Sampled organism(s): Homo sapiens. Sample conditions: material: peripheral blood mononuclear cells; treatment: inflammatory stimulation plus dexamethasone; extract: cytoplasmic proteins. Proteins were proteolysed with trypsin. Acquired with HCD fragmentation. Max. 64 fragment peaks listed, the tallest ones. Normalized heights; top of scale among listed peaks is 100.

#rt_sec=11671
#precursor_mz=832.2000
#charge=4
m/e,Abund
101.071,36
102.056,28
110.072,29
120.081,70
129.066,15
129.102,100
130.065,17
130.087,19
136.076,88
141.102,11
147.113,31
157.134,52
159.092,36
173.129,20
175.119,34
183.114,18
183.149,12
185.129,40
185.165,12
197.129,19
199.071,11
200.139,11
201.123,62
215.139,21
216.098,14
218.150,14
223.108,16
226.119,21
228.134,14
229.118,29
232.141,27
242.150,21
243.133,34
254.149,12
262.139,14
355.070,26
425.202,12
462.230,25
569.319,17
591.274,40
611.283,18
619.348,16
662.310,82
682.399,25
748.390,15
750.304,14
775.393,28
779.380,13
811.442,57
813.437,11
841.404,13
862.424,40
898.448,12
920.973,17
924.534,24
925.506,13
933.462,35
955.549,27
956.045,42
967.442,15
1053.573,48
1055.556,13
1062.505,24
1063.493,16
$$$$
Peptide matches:
1. RNVQALEIELQSQLALKQSLEASLAETEGR with an M+1 precursor: 90%
Calculated mass: 3323.7685 Da; Bonds covered: 14 of 29; From protein: Keratin, type I cytoskeletal 10 (KRT10, P13645); Protein positions: 370-399; Protein's organism: Homo sapiens
Assigned peaks: imm Q (101.07); imm E (102.06); y1 (175.12); y4-NH3++ (223.11); y2 (232.14); y4 (462.23); b5 (569.32); y5 (591.27); y6 (662.31); b6 (682.40); y7 (775.39); b7 (811.44); y8 (862.42); b8 (924.53); y9 (933.46); b9 (1053.57); y10 (1062.51)